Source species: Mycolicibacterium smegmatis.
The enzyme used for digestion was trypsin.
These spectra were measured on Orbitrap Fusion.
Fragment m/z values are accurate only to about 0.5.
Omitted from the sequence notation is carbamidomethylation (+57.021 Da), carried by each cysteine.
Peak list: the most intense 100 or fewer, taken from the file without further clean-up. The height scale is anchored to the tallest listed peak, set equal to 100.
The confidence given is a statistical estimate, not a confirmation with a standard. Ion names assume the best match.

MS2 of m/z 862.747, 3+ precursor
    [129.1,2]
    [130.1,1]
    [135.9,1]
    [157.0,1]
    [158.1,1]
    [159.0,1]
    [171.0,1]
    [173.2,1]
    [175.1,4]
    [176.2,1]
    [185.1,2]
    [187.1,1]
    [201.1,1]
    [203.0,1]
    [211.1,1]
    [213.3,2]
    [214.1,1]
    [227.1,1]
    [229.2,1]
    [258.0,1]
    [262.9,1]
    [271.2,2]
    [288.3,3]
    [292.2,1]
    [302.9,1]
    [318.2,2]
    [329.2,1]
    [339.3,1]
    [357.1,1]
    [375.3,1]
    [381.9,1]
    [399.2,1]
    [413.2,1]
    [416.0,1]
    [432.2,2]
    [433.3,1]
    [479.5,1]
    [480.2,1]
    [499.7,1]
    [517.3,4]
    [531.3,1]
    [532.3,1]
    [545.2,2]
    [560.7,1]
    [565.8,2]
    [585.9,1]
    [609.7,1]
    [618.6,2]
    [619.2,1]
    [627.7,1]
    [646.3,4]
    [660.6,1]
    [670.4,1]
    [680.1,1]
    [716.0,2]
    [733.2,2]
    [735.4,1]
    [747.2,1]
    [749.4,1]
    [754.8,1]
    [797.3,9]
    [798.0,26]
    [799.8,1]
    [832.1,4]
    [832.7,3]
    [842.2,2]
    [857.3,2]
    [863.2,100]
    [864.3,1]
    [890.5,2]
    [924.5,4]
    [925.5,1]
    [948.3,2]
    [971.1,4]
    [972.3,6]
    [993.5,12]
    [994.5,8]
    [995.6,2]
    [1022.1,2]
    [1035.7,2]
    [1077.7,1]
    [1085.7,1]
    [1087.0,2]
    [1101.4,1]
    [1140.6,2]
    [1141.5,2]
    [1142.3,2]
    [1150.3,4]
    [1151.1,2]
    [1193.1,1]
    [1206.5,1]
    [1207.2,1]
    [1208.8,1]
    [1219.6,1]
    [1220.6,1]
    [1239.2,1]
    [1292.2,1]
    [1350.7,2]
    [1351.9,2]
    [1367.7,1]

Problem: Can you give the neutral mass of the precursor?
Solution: Evaluating 3 × (m/z − 1.00728) gives 2585.219 Da.

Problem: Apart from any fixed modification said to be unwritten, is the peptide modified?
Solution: No modifications to list.

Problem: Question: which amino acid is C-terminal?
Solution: The residue is arginine (R).

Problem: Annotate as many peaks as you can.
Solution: y1 at 175.1, y2 at 288.3, y5 at 517.3, b4 at 545.2, y6 at 646.3, y14(2+) at 797.3, b14(2+) at 832.1, y16(2+) at 890.5, y8 at 924.5, y8+i at 925.5, b16(2+) at 971.1, y17(2+) at 972.3, b8 at 993.5, b8+i at 994.5, b17(2+) at 1035.7, y10 at 1140.6, y10+i at 1141.5, y12 at 1350.7

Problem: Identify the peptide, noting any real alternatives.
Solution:
  MRQEVYADSRPLTDYDETGALR, probability 0.99

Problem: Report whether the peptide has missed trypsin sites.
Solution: 1; cleavage was missed after R2.

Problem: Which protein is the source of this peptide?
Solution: Integral membrane protein (MSMEI_6600, I7GG50), residues 215 to 236.

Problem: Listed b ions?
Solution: b4, b8, b14, b16 and b17.

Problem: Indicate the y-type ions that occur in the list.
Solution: y1, y2, y5, y6, y8, y10, y12, y14, y16 and y17.